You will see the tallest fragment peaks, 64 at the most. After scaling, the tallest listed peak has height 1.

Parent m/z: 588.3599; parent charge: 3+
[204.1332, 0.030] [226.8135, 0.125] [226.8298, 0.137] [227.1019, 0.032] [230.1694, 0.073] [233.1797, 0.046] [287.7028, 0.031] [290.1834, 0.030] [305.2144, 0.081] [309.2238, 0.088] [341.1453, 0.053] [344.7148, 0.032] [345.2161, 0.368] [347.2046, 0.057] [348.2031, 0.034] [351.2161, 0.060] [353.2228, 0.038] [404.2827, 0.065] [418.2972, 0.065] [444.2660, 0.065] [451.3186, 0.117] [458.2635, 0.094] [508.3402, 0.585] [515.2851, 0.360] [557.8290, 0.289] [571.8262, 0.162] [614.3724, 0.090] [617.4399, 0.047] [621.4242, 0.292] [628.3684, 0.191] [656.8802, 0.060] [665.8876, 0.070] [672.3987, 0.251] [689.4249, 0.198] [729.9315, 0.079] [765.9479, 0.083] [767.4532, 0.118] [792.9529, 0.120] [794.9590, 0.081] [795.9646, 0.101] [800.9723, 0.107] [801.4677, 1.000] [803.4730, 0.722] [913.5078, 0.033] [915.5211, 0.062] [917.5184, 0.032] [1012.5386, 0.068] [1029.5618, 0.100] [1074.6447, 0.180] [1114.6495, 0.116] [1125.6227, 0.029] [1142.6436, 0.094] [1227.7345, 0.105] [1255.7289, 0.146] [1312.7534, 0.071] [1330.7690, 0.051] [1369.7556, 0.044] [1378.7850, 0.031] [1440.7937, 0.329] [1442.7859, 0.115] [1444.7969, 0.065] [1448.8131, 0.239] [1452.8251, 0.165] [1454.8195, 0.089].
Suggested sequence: (tmtpro)-LRDPENLLGK(tmtpro) [99%]
Mods: a TMTpro tag on the N-terminus and a TMTpro tag on K10
Chemical formula: C66[13C]14H137N17[15N]4O22
Error: -1.1 ppm
Backbone bonds with an ion: 8 of 9
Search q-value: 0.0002
Neutral mass: 1762.058 Da
Matched peaks: b2^2 287.7028, whole tag 305.2144, PEN internal 341.1453, b3^2 345.2161, b1 418.2972, y1 451.3186, b5^2 458.2635, y2 508.3402, b6^2 515.2851, b7^2 571.8262, y3 621.4242, b8^2 628.3684, b9^2 656.8802, b3-NH3 672.3987, b3 689.4249, b5 915.5211, b6-NH3 1012.5386, b6 1029.5618, y7 1074.6447, a7 1114.6495, b7-NH3 1125.6227, b7 1142.6436, a8 1227.7345, b8 1255.7289, b9 1312.7534

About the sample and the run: Species of origin: Bdellovibrio bacteriovorus HD100. Sample details: strain: HD100 and K-12 MG1655; material: cell pellet; genotype: wild type; medium: Ca/HEPES buffer. The digest was prepared with trypsin. The experiment used Orbitrap Fusion Lumos as its mass spectrometer.